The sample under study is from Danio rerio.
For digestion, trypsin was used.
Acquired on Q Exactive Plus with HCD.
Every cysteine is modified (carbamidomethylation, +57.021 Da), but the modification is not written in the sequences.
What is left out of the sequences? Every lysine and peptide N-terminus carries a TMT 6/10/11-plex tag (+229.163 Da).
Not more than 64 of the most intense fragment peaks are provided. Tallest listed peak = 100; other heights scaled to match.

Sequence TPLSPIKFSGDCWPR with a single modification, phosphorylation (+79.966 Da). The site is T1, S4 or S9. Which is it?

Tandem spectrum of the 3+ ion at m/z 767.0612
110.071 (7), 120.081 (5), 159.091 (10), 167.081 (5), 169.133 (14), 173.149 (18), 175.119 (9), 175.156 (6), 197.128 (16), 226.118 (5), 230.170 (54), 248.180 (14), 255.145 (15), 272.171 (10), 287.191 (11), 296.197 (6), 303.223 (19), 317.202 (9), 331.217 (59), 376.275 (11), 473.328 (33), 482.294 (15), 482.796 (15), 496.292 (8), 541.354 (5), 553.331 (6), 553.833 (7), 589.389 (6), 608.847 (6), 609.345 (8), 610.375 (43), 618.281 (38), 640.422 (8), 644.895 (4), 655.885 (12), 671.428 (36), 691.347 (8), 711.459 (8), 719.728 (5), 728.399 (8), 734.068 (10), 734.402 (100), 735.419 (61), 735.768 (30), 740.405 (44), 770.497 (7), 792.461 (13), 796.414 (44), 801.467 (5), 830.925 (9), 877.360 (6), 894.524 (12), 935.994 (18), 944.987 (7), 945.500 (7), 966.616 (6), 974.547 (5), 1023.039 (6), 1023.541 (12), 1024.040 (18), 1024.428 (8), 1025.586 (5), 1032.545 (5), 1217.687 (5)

The position is S4, as in TPLS[Phospho]PIKFSGDCWPR. The modification must be on S4, not on T1, to fit b1 at 331.217 and b3 at 541.354. Putting the modification on S4 matches y9++ at 691.347, y11++ at 796.414 and y8 at 1024.428; putting it on S9 does not.

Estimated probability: 99%
Ions assigned:
precursor-H3PO4+++	734.402
b1	331.217
whole tag	230.170
y11++	796.414
b4-H3PO4	610.375
y4	618.281
a1	303.223
y14-H3PO4++	935.994
y2-NH3	255.145
b11-H3PO4++	792.461
y2	272.171
imm(W)	159.091
y1	175.119
y12-H3PO4++	830.925
y8	1024.428
y9++	691.347
b7-H3PO4++	589.389
y7	877.360
imm(F)	120.081
b3	541.354